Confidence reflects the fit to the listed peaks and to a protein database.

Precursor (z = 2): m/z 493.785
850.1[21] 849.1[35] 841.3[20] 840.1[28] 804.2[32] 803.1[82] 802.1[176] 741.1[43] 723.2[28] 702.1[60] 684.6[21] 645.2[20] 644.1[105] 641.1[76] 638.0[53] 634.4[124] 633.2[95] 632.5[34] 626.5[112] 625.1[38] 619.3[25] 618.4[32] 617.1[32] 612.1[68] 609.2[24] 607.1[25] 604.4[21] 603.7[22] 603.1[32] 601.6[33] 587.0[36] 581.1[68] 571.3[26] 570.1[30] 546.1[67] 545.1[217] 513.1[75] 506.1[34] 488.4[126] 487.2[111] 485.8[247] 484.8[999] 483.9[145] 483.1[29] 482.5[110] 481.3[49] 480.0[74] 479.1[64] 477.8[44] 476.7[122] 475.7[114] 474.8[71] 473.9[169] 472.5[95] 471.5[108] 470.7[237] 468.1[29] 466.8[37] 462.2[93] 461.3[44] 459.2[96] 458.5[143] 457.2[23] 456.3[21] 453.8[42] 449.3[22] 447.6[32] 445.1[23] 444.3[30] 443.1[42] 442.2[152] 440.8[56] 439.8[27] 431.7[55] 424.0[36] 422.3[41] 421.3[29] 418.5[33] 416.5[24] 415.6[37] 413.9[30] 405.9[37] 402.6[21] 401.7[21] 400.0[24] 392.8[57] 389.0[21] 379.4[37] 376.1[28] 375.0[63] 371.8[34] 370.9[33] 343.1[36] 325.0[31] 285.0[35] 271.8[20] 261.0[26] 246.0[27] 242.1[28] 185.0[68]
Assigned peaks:
- p-H2O++, 484.8
- y5+, 545.1
- y8+, 802.1
- y4+, 473.9
- b5+, 442.2
- y6+, 644.1
- y8+ 13C, 803.1
- b6+, 513.1
- y4+ 13C, 474.8
- b2+, 185.0
- b7+, 612.1
- y5+ 13C, 546.1
- y3+, 375.0
- b5+ 13C, 443.1
- b4+, 343.1
- b4-H2O+, 325.0
- b8-H2O+, 723.2
- y2+, 246.0
- y6+ 13C, 645.2
Proposed sequence: IASAVAVEAR, probability 99%
Formula: C42H75N13O14; Intensity explained: 37%; Bond coverage: 6 of 9; Neutral mass: 985.555 Da; Residues the ladder does not order: I1-A2, S3-A4, A9-R10

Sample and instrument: Proteins were proteolysed with trypsin. For these spectra the fragmentation method was CID. Low-resolution MS/MS; allow 0.5 m/z on fragment masses.